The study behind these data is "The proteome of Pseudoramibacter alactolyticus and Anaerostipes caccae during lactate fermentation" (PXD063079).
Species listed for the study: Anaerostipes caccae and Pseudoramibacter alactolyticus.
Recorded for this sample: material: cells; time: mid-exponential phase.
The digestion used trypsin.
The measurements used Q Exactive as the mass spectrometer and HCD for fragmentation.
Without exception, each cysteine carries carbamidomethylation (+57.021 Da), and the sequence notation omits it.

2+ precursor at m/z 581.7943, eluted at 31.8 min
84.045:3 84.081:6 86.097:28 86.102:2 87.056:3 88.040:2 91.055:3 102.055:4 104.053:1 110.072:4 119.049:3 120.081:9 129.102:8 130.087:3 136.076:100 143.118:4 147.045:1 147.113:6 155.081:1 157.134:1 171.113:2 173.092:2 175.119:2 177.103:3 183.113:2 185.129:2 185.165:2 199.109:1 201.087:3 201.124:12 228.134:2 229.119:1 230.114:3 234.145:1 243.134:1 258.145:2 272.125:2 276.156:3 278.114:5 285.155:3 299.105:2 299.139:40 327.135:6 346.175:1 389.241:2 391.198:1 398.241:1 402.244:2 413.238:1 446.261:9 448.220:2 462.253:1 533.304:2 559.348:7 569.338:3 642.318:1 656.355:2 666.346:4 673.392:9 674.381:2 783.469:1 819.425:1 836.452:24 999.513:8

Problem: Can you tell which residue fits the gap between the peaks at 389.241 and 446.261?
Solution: Peak-to-peak difference 57.020; matches glycine (G), residue mass 57.021.

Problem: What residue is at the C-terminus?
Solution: K, that is, lysine.

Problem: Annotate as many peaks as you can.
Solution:
ion	m/z
y1	147.113
y2	276.156
y3	389.241
y4	446.261
y5	559.348
y6	673.392
y7	836.452
y8	999.513
b2	327.135
y1-H2O	129.102
y1-NH3	130.087
y2-H2O	258.145
y6-NH3	656.355
y7-NH3	819.425
a2	299.139
internal-LG-CO	143.118
internal-LG	171.113
internal-NL	228.134
internal-LE	243.134
internal-YN	278.114
internal-NLG	285.155
internal-YNL	391.198
internal-NLGL	398.241
internal-LGLE	413.238
internal-YNLG	448.220
immonium E-H2O	84.045
immonium K-NH3	84.081
immonium L/I	86.097
immonium N	87.056
immonium E	102.055
immonium Y	136.076

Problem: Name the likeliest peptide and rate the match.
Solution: YYYNLGLEK
Confidence in the match: 0.99

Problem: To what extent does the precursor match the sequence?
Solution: The theoretical m/z is 581.7926, which gives an error of +2.9 ppm.